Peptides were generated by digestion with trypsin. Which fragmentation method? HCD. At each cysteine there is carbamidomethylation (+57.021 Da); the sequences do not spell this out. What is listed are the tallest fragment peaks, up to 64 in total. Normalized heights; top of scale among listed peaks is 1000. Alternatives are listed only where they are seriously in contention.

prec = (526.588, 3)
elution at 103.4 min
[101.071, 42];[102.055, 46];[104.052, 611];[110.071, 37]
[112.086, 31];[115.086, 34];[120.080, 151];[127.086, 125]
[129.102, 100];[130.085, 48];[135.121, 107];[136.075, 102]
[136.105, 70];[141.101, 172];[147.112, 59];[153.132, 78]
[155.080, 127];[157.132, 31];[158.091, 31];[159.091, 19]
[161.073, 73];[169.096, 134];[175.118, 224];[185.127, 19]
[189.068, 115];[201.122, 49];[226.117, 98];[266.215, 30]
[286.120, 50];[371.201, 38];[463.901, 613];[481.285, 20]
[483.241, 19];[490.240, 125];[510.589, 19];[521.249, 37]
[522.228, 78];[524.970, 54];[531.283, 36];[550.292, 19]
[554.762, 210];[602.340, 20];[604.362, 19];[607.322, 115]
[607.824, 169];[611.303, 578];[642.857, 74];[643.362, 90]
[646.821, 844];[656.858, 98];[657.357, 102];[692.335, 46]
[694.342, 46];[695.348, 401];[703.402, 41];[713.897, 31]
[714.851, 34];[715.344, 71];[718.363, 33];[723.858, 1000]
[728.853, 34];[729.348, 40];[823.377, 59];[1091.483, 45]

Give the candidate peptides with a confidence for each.
MGPAIERMGLSMER (0.99)

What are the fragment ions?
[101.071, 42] unassigned;[102.055, 46] imm E;[104.052, 611] imm M;[110.071, 37] unassigned
[112.086, 31] imm R-NH3;[115.086, 34] unassigned;[120.080, 151] unassigned;[127.086, 125] int(GP-CO)
[129.102, 100] unassigned;[130.085, 48] unassigned;[135.121, 107] unassigned;[136.075, 102] unassigned
[136.105, 70] unassigned;[141.101, 172] int(PA-CO);[147.112, 59] unassigned;[153.132, 78] unassigned
[155.080, 127] int(GP);[157.132, 31] int(AI-CO);[158.091, 31] y(1)-NH3;[159.091, 19] unassigned
[161.073, 73] a(2);[169.096, 134] int(PA);[175.118, 224] y(1);[185.127, 19] int(AI)
[189.068, 115] b(2);[201.122, 49] int(LS);[226.117, 98] int(GPA);[266.215, 30] unassigned
[286.120, 50] b(3);[371.201, 38] unassigned;[463.901, 613] y(12) 3+;[481.285, 20] unassigned
[483.241, 19] unassigned;[490.240, 125] y(8) 2+;[510.589, 19] unassigned;[521.249, 37] unassigned
[522.228, 78] y(4);[524.970, 54] unassigned;[531.283, 36] unassigned;[550.292, 19] unassigned
[554.762, 210] y(9) 2+;[602.340, 20] unassigned;[604.362, 19] unassigned;[607.322, 115] unassigned
[607.824, 169] unassigned;[611.303, 578] y(10) 2+;[642.857, 74] unassigned;[643.362, 90] unassigned
[646.821, 844] y(11) 2+;[656.858, 98] unassigned;[657.357, 102] unassigned;[692.335, 46] y(6)
[694.342, 46] unassigned;[695.348, 401] y(12) 2+;[703.402, 41] unassigned;[713.897, 31] unassigned
[714.851, 34] y(13)-H2O 2+;[715.344, 71] y(13)-NH3 2+;[718.363, 33] unassigned;[723.858, 1000] y(13) 2+
[728.853, 34] unassigned;[729.348, 40] unassigned;[823.377, 59] y(7);[1091.483, 45] y(9)-NH3